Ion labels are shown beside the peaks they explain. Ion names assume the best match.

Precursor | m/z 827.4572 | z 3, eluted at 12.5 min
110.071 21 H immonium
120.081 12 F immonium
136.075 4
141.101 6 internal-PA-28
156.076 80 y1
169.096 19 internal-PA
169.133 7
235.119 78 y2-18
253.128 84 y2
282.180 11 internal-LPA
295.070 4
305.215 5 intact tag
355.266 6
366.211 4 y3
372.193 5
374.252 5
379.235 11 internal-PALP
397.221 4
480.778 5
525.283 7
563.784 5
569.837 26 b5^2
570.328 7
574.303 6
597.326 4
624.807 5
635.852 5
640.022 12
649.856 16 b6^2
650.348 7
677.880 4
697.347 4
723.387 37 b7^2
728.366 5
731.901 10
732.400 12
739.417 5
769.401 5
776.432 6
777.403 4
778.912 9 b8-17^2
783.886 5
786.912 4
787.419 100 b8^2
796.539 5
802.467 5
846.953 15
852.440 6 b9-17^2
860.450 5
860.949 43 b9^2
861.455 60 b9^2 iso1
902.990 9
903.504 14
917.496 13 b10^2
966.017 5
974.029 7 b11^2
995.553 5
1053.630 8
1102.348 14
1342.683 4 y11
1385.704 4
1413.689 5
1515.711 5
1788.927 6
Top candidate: (+304.21)-K(+304.21)GSQEC(+57.02)FQFILPALPH
Assignment confidence: very high, 99%
Formula: C102[13C]14H180N24[15N]4O29S
Precursor mass error: -1.8 ppm
Cleavages seen: 10 of 15
Protein: Gephyrin (GPHN, Q9NQX3)
Position in protein: 149-164
Neutral mass: 2479.350 Da
Termini: one end was not made by the enzyme
Residues whose order the peaks leave open: K1-E5, P12-A13

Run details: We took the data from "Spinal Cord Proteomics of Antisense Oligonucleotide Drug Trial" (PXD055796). Sampled organism(s): Homo sapiens. Sample conditions: run type: fraction series; material: spinal cord tissue; extract: high-pH reversed-phase peptide fraction; fraction: 28. Enzyme used for proteolysis: trypsin. The mass spectrometer used was Orbitrap Astral, with HCD as the fragmentation method.